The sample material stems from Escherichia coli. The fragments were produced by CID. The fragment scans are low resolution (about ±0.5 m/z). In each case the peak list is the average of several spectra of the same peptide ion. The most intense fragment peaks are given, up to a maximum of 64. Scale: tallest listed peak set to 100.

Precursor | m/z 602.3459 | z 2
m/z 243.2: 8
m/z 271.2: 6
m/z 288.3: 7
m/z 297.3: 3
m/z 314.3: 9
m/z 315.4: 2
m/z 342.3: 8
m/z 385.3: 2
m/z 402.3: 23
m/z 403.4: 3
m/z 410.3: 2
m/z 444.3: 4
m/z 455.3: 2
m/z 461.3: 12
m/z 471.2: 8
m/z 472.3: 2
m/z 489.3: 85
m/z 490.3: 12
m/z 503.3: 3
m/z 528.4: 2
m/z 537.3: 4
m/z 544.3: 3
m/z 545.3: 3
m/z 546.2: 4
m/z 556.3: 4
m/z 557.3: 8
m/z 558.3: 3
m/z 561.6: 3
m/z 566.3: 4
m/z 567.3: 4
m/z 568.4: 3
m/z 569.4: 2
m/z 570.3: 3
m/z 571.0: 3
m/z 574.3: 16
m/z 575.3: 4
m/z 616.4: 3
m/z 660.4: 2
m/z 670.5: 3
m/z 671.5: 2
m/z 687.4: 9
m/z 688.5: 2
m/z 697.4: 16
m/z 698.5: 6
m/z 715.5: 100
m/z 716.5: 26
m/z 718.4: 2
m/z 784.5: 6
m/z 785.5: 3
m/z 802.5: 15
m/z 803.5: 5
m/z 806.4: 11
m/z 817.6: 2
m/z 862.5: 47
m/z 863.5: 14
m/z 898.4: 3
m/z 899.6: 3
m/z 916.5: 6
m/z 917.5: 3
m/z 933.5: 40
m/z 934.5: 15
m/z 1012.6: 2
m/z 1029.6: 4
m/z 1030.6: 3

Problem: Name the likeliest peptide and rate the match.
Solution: GGGVAFLLSNLR (99%)

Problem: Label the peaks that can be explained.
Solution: y2 at 288.3, y3 at 402.3, y6 at 715.5, y7 at 862.5, y8 at 933.5, b5 at 342.3, b9 at 802.5, b10 at 916.5, b11 at 1029.6, y3-17 at 385.3, b9-18 at 784.5, b10-17 at 899.6, b11-17 at 1012.6, a4 at 243.2, a5 at 314.3, a6 at 461.3, a8 at 687.4, y4 or b6 at 489.3, y11^2 or a7 at 574.3, b8-18 or y6-18 at 697.4, y3 M+1 at 403.4, y6 M+1 at 716.5, b9-18 M+1 at 785.5, b9 M+1 at 803.5, y7 M+1 at 863.5, b10 M+1 at 917.5, y8 M+1 at 934.5, b11 M+1 at 1030.6

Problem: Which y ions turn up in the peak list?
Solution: y2, y3, y6, y7 and y8.